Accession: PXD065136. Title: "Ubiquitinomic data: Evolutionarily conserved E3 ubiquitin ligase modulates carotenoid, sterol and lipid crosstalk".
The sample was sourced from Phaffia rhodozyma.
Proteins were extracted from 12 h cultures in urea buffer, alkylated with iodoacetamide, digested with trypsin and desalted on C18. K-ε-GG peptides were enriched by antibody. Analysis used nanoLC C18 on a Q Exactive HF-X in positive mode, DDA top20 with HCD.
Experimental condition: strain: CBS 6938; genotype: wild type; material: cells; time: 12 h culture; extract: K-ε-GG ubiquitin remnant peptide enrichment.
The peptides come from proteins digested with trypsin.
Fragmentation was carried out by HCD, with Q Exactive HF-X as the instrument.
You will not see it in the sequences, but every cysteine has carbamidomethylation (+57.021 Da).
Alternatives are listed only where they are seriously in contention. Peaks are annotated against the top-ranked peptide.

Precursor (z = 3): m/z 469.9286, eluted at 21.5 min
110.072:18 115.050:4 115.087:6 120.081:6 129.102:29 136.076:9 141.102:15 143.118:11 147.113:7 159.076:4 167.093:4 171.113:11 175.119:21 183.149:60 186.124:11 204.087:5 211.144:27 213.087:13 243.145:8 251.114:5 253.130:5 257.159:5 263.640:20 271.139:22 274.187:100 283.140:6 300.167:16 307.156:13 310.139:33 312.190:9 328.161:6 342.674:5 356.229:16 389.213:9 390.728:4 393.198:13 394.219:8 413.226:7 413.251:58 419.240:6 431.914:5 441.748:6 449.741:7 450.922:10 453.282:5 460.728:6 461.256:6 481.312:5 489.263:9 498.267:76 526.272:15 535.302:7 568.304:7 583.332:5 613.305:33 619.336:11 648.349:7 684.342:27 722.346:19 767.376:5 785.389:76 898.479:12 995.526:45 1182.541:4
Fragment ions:
mz,ion
175.119,y1 +R
274.187,y2 +V
389.213,y3 +D
526.272,y4 +H
263.640,y4^2+
613.305,y5 +S
307.156,y5^2+
684.342,y6 +A
342.674,y6^2+
785.389,y7 +T
393.198,y7^2+
898.479,y8 +I
449.741,y8^2+
995.526,y9 +P
498.267,y9^2+
619.336,y10^2+ +K[GG]
413.226,y10^3+
171.113,b2 +LG
413.251,b3 +K[GG]
257.159,y2-NH3
767.376,y7-H2O
489.263,y9-H2O^2+
143.118,a2
159.076,int AS
183.149,int PI-CO
211.144,int PI
300.167,int GK[GG]
312.190,int PIT
453.282,int K[GG]PI
110.072,imm H
Best hit: LGK[GG]PITASHDVR
ID confidence: very strong, 99%
PTMs: a diglycine remnant of ubiquitin on K3
Error: +0.7 ppm
Explained intensity: 70%
Bonds covered: 10 of 11
Taxon: Phaffia rhodozyma
Residues whose order the peaks leave open: L1-G2